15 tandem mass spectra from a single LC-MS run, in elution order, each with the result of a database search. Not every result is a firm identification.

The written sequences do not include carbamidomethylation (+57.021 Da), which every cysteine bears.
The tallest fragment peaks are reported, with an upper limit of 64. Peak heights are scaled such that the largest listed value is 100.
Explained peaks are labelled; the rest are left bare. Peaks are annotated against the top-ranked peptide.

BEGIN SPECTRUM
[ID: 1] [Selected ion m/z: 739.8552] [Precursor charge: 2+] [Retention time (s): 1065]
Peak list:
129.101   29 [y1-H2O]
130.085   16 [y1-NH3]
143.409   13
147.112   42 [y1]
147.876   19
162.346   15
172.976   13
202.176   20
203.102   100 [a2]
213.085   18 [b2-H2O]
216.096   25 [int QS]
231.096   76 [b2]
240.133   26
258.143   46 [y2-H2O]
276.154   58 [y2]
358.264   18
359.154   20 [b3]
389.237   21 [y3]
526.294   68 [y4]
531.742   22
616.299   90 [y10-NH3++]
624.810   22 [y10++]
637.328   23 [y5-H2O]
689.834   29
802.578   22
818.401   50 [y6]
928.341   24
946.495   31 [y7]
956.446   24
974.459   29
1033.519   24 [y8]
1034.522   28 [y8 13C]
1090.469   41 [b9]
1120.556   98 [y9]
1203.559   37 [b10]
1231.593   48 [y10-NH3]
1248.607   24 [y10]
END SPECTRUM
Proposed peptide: TEQSSKYEHLEK
Est. probability: 99%
Mods: none
Precursor error: -6.1 ppm
Protein: N-acetylmuramic acid 6-phosphate etherase (murQ, A5FGZ5)
Order taken from the database: T1-E2, Y7-E8

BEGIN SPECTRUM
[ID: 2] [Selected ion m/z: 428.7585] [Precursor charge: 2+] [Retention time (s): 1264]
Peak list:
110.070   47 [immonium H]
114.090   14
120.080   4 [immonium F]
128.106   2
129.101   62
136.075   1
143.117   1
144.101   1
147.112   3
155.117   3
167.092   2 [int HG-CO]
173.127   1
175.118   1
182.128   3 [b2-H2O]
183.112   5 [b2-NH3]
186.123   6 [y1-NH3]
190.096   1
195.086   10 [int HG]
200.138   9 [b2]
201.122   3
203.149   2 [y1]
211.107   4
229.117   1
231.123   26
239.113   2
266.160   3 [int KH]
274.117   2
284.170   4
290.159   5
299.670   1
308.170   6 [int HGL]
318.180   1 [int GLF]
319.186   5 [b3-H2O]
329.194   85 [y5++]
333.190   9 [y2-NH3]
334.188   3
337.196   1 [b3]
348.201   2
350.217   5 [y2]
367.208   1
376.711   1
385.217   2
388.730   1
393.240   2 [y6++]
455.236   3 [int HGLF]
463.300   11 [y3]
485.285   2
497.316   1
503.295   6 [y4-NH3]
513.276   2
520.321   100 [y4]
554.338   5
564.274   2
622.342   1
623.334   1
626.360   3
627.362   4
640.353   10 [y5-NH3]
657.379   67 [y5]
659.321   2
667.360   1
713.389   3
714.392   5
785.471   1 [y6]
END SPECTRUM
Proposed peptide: AKHGLFR[Dimethyl]
Est. probability: 90%
Mods: dimethylation on R7
Precursor error: -6.4 ppm
Protein: Large ribosomal subunit protein uL6 (rplF, A5FN06)
Order taken from the database: none

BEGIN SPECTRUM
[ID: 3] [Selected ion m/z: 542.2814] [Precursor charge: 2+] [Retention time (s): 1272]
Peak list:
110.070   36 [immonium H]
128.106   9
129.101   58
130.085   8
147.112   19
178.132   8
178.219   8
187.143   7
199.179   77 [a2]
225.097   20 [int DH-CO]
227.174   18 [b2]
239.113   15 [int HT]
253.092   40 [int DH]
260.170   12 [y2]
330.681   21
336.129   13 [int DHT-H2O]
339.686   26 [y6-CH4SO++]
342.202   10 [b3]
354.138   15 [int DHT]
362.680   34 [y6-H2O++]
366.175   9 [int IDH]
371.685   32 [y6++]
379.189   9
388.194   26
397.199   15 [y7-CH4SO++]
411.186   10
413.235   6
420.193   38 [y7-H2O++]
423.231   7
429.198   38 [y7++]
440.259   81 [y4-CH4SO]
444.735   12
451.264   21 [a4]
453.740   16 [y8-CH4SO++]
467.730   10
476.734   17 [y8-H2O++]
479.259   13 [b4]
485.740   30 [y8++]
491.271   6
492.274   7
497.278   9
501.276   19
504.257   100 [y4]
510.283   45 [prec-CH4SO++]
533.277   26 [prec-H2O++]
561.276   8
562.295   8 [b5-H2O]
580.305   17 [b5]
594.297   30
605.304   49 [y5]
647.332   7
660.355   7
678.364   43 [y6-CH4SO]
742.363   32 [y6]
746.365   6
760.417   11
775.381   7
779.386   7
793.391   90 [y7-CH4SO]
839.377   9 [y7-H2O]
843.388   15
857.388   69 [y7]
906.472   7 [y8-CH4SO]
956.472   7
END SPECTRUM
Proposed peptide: IIDHTPM[Oxidation]GR[Dimethyl]
Est. probability: 85%
Other contenders: something unlisted (confidence 15%)
Mods: oxidation on M7 and dimethylation on R9
Precursor error: -5.5 ppm
Protein: Short-chain dehydrogenase/reductase SDR (Fjoh_4190, A5FC70)
Order taken from the database: P6-M7, G8-R9

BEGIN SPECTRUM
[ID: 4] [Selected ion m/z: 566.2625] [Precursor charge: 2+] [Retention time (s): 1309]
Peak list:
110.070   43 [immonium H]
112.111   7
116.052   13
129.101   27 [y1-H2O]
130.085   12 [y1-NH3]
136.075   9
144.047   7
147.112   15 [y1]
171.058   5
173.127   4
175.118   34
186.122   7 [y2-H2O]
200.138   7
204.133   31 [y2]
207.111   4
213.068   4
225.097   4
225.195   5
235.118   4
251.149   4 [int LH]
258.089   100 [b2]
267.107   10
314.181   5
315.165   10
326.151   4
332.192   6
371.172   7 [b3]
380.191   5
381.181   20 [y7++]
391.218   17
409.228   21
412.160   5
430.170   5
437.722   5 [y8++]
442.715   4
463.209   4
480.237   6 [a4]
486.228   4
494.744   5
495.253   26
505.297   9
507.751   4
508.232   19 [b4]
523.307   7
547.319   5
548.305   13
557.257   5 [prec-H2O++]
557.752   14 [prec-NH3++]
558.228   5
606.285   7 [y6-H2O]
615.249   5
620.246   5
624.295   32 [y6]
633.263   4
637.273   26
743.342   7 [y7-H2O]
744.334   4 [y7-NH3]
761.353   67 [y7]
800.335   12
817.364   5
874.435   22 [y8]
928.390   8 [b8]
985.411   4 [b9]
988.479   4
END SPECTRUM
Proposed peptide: [Delta:H(2)C(2)]-CALHFDASGK
Est. probability: 40%
Other contenders: something unlisted (confidence 60%)

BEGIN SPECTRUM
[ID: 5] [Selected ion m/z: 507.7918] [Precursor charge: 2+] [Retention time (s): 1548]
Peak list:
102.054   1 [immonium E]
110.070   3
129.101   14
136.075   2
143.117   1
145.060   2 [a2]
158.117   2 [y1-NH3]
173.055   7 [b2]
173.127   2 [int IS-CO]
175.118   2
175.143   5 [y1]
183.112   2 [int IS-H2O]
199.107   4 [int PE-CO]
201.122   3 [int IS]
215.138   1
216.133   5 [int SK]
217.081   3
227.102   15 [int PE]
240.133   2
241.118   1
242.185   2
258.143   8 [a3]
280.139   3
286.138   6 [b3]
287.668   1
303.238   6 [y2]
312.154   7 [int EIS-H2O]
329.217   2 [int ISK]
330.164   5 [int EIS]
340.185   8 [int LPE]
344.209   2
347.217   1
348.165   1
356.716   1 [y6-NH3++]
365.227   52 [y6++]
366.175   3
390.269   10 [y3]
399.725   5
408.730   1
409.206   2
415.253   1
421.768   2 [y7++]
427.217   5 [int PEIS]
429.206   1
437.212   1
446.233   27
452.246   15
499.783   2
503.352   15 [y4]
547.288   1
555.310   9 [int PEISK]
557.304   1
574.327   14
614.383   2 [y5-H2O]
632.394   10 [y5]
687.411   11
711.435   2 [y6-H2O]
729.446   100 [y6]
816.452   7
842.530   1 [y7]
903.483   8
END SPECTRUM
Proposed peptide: DGLPEISKK[Dimethyl]
Est. probability: 60%
Other contenders: DGLPEISK[Dimethyl]K (confidence 30%)
Protein: Glycine--tRNA ligase (glyQS, A5FLU2)

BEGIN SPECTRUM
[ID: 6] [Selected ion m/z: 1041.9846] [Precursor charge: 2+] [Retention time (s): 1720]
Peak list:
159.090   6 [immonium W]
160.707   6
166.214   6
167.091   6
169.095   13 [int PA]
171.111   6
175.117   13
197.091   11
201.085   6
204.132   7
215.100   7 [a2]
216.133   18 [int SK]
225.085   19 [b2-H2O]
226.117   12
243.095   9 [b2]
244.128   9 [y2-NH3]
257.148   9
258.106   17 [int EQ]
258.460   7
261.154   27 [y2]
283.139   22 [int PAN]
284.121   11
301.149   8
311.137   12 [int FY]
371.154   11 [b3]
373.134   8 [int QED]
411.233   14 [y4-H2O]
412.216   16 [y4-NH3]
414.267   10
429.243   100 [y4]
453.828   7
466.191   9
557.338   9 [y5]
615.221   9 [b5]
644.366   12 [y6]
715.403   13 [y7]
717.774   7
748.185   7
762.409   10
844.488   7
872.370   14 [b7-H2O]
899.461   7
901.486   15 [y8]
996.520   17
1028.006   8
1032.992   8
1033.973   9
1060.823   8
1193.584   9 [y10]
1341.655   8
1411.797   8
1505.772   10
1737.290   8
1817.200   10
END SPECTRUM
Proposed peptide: [Acetyl]-AEQEDKFYEWASKPANK
Est. probability: 85%
Other contenders: something unlisted (confidence 15%)
Mods: acetylation on the N-terminus
Precursor error: -7.1 ppm
Protein: Dipeptidyl-peptidase (Fjoh_0416, A5FMW8)
Order taken from the database: A1-E2, E4-D5, K6-F7, Y8-E9, P14-A15, N16-K17

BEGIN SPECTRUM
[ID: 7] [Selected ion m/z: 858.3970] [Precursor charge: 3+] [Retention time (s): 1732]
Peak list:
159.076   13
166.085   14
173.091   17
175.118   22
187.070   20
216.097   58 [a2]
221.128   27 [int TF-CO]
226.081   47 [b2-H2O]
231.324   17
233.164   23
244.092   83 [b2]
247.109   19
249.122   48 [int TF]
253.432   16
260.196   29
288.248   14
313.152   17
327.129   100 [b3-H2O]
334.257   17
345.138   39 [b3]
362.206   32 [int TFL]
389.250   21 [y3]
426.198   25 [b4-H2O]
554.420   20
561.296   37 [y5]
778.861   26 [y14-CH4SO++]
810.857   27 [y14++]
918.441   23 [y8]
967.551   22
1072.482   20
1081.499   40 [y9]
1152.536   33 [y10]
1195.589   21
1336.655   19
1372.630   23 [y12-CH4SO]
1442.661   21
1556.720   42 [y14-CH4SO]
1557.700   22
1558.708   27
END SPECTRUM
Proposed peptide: NETVTFLFPSHM[Oxidation]AYGYHGDNKK isolated at M+1
Est. probability: 80%
Other contenders: NETVTFLFPSH[Oxidation]MAYGYHGDNKK isolated at M+1 (confidence 10%); something unlisted (confidence 10%)
Protein: Peptidyl-prolyl cis-trans isomerase (gldI, A5FHC1)

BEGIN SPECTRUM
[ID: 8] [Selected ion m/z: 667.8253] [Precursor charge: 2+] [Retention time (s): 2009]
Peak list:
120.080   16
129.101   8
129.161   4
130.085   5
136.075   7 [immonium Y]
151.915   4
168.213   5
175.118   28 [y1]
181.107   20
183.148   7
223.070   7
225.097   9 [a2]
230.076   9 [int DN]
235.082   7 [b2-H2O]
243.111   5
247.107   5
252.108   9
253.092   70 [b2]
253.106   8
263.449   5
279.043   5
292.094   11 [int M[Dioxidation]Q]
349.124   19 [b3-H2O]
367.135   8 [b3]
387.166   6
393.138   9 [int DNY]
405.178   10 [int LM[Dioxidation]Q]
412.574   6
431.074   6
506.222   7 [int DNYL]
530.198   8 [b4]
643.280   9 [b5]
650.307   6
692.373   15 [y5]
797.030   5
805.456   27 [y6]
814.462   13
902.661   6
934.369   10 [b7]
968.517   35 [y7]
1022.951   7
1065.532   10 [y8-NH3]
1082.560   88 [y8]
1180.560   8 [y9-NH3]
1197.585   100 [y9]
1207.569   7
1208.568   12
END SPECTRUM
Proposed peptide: HDNYLM[Dioxidation]QLLR
Est. probability: 85%
Other contenders: something unlisted (confidence 15%)
Mods: dioxidation on M6
Precursor error: -6.6 ppm
Protein: Dipeptidyl-peptidase (Fjoh_0416, A5FMW8)
Order taken from the database: M6-Q7

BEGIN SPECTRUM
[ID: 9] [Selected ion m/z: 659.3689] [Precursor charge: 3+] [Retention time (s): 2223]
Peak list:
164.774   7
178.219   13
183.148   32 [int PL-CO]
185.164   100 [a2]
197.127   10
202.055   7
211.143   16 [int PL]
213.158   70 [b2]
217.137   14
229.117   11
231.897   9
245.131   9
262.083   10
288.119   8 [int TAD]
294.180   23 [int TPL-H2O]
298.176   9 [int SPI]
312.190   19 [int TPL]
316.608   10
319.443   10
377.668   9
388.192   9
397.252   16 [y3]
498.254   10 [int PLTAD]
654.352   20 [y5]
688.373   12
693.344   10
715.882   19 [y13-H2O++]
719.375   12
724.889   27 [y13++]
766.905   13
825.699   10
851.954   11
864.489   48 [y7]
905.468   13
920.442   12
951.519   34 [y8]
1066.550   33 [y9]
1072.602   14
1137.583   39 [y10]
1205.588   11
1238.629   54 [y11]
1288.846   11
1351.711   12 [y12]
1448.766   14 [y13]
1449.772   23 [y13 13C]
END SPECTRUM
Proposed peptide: IVLTTPLTADSPINE[Methyl]HLK
Est. probability: 85%
Other contenders: something unlisted (confidence 15%)
Mods: methylation on E15
Precursor error: -7.1 ppm
Protein: 4-hydroxyphenylpyruvate dioxygenase (Fjoh_0729, A5FM06)
Order taken from the database: I1-V2, L3-T5, P12-I13, N14-E15, H16-K18

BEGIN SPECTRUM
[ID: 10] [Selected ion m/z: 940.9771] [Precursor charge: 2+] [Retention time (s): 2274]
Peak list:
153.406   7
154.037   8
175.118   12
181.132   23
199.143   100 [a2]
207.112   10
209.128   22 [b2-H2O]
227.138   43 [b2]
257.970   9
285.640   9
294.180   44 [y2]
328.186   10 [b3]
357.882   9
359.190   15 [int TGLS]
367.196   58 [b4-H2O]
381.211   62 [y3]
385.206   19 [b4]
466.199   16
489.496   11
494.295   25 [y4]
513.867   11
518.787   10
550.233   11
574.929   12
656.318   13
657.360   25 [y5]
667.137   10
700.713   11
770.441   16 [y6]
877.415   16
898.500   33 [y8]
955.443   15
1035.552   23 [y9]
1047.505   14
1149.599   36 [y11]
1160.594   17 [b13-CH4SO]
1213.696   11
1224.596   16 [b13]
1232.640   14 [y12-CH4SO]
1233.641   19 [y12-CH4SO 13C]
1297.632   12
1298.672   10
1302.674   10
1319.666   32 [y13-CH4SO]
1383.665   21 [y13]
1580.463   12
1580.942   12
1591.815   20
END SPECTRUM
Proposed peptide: [Acetyl]-AITGLSM[Oxidation]GGHGALYLSFK
Est. probability: 85%
Other contenders: something unlisted (confidence 15%)
Mods: acetylation on the N-terminus and oxidation on M7
Precursor error: -5.6 ppm
Protein: Candidate esterase Carbohydrate esterase family 1 (Fjoh_4810, A5FAG7)
Order taken from the database: A1-I2, S6-M7, G11-A12, F17-K18

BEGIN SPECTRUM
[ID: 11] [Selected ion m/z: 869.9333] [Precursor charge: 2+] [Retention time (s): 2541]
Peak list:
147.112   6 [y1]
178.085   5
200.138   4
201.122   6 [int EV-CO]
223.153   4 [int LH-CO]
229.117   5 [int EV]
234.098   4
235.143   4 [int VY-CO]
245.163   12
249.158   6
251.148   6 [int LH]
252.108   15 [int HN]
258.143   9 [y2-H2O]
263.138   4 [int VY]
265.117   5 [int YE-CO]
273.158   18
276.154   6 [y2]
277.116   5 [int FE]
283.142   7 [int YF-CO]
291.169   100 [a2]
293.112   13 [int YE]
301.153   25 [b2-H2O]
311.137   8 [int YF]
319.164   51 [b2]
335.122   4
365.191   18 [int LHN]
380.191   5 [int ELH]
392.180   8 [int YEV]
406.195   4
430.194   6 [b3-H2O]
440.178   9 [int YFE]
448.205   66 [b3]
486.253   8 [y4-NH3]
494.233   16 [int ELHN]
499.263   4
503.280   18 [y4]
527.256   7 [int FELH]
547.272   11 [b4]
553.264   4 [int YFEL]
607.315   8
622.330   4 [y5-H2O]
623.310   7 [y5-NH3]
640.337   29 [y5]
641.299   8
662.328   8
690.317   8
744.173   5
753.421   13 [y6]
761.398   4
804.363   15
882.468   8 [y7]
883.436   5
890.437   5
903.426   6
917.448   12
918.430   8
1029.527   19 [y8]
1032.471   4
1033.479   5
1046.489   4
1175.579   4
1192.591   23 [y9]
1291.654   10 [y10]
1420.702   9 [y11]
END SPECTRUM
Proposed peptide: [Acetyl]-LYEVYFELHNIEK
Est. probability: 85%
Other contenders: something unlisted (confidence 15%)
Mods: acetylation on the N-terminus
Precursor error: -5.4 ppm
Protein: 3-hydroxyanthranilate 3,4-dioxygenase (nbaC, A5FKM0)
Order taken from the database: L1-Y2, N10-I11

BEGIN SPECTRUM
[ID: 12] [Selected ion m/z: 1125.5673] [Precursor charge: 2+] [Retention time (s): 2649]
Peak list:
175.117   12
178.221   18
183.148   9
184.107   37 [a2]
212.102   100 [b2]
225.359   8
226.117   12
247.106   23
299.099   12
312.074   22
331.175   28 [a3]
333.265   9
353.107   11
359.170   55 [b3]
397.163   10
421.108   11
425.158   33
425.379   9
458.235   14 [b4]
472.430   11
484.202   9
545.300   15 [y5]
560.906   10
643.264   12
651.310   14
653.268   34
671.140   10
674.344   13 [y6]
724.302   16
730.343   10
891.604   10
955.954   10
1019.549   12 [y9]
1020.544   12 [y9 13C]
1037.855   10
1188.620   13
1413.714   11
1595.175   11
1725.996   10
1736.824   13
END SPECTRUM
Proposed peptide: [Delta:H(2)C(2)]-NAFVGSVSSNEIFVVENNVAK
Est. probability: 40%
Other contenders: something unlisted (confidence 60%)

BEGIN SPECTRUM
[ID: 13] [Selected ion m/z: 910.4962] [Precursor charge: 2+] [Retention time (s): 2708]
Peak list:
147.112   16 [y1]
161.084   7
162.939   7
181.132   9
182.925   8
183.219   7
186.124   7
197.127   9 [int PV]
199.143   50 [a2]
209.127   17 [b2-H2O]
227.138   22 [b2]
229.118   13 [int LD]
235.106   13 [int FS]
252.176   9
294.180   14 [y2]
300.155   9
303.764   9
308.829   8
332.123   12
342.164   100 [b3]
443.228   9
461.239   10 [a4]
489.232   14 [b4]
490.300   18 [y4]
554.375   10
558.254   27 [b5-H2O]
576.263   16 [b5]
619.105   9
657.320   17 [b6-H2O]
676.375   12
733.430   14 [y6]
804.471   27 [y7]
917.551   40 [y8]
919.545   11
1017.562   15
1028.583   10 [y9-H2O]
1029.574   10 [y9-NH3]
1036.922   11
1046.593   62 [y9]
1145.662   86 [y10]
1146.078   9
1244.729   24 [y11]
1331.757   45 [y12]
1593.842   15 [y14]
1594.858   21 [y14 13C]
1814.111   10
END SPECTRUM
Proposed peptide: [Acetyl]-ALDFSVVELASRPVFK
Est. probability: 90%
Mods: acetylation on the N-terminus
Precursor error: -5.6 ppm
Protein: Transcription-repair-coupling factor (mfd, A5FKM8)
Order taken from the database: A1-L2, S11-R12, P13-V14

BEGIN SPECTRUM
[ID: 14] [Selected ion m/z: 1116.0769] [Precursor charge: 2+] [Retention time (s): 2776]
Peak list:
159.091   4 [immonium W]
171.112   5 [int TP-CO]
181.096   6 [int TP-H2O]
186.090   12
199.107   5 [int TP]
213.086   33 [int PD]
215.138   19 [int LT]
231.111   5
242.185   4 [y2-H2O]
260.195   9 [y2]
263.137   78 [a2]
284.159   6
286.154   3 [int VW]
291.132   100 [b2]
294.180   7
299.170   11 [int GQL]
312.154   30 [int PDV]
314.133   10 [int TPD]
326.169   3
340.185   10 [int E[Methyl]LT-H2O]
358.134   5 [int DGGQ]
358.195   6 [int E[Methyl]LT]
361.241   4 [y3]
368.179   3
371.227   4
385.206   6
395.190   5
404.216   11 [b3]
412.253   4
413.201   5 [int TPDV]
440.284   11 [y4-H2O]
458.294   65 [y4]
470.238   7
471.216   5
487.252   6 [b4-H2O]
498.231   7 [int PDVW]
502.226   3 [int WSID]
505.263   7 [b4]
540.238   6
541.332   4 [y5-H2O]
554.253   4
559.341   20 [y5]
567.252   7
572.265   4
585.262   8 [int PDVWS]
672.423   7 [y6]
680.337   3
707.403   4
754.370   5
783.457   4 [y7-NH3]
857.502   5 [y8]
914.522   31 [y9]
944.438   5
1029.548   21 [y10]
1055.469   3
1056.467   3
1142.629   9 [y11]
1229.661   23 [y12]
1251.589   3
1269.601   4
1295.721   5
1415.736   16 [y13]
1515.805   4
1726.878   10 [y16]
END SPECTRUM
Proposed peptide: FE[Methyl]LTPDVWSIDGGQLTPTLK
Est. probability: 90%
Mods: methylation on E2
Precursor error: -5.8 ppm
Protein: AMP-dependent synthetase and ligase (Fjoh_4728, A5FAN8)
Order taken from the database: F1-E2, P5-V7, G13-Q14, L19-K20

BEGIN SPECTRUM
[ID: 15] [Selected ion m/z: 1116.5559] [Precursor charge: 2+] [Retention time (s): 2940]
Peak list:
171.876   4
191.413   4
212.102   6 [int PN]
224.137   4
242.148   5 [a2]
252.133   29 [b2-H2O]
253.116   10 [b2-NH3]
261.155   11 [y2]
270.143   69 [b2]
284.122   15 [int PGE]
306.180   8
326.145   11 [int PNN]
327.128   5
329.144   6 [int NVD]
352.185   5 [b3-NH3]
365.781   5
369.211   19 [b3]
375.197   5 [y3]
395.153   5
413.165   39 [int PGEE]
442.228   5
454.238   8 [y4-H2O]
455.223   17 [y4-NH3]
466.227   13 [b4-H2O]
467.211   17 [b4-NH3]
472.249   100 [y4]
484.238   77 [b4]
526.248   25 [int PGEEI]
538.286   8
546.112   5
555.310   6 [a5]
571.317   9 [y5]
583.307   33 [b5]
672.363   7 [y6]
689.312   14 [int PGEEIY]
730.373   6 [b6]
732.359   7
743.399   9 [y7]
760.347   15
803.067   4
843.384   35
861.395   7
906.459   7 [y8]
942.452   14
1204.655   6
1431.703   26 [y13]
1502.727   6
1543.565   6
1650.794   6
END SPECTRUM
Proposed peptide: [Acetyl]-INVDVFAPGEEIYATVPNNK
Est. probability: 70%
Other contenders: something unlisted (confidence 30%)

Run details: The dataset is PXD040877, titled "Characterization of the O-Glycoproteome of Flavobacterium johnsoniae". The sample was prepared from Flavobacterium johnsoniae UW101. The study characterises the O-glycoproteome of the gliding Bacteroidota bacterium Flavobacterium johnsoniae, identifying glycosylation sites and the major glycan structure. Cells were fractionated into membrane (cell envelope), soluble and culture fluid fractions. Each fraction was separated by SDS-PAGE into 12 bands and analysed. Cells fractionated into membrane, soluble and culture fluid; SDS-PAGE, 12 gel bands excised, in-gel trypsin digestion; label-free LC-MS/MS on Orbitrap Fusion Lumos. Digested with trypsin. The measurements were made on Orbitrap Fusion Lumos.